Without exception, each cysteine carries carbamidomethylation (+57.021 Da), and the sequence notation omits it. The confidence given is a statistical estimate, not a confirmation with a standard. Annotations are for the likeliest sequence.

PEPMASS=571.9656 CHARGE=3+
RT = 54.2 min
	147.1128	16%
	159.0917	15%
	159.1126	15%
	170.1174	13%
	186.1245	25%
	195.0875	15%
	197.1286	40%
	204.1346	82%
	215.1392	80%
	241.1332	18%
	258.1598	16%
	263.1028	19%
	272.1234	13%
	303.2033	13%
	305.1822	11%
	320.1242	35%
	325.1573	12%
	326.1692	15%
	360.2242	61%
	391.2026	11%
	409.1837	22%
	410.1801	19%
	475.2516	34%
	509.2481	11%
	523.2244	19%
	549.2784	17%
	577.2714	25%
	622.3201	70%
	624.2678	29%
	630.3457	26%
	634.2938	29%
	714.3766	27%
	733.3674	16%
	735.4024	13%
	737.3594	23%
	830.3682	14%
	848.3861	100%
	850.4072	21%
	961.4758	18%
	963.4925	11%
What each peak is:
mz,ion
147.1128,y(1)
204.1346,y(2)
303.2033,y(3)
360.2242,y(4)
475.2516,y(5)
622.3201,y(6)
735.4024,y(7)
186.1245,y(2)-H2O
326.1692,b(3)-H2O
577.2714,b(6)-H2O
634.2938,b(7)-H2O
733.3674,b(8)-H2O
848.3861,b(9)-H2O
961.4758,b(10)-H2O
215.1392,a(2)
195.0875,int GH
263.1028,int FD
272.1234,int GVD
320.1242,int FDG
409.1837,int HGVD
Match: EITGGHGVDLIFDGVGK
Estimated probability: 90%
Could also be: none
Modified residues: none
Formula: C76H120N20O25
Precursor mass error: +0.9 ppm
Intensity explained: 66%
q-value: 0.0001
Measured neutral mass: 1712.875 Da

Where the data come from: The sample material stems from Madurella mycetomatis. Conditions of this sample: strain: MM55; material: mycelia; treatment: iron limitation; time: 7 days; medium: iron-deplete yeast nitrogen base with glucose and glutamine, pH 6.5; extract: SDS lysate, FASP tryptic digest. The sample was digested using trypsin. Precursors were fragmented using HCD; instrument: Q Exactive.